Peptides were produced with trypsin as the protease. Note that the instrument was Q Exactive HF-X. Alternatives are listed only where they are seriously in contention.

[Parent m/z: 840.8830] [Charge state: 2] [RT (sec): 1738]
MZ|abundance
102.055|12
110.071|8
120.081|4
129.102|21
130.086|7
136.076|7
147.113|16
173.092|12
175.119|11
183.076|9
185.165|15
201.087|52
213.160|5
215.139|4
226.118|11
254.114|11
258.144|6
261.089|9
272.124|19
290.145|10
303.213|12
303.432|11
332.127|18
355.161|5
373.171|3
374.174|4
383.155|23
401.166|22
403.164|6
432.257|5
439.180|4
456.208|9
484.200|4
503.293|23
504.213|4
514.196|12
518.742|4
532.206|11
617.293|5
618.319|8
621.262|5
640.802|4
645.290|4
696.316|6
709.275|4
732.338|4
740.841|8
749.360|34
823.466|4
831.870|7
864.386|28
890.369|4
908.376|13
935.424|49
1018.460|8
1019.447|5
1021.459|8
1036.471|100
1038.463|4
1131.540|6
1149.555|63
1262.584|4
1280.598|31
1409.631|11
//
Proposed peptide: EAAEMLTADMDAERK 99%
Calculated monoisotopic mass: 1679.7495 Da | Precursor error: +1.2 ppm | Backbone bonds with an ion: 13 of 14 | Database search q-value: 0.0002 | Residues the ladder does not order: E1-A2
Fragment ions: 147.11 = y1, 303.21 = y2, 432.26 = y3, 503.29 = y4, 618.32 = y5, 749.36 = y6, 864.39 = y7, 935.42 = y8, 1036.47 = y9, 518.74 = y9++, 1149.56 = y10, 1280.60 = y11, 640.80 = y11++, 1409.63 = y12, 740.84 = y13++, 201.09 = b2, 272.12 = b3, 401.17 = b4, 532.21 = b5, 645.29 = b6, 129.10 = y1-H2O, 130.09 = y1-NH3, 732.34 = y6-NH3, 1018.46 = y9-H2O, 1019.45 = y9-NH3, 1131.54 = y10-H2O, 1262.58 = y11-H2O, 696.32 = y12-H2O++, 183.08 = b2-H2O, 254.11 = b3-H2O, 383.16 = b4-H2O, 514.20 = b5-H2O, 102.06 = a1, 173.09 = a2, 373.17 = a4, 504.21 = a5, 617.29 = a6, 831.87 = prec-H2O++, 215.14 = LT internal, 261.09 = EM internal, 332.13 = AEM internal, 374.17 = EML internal, 403.16 = AAEM internal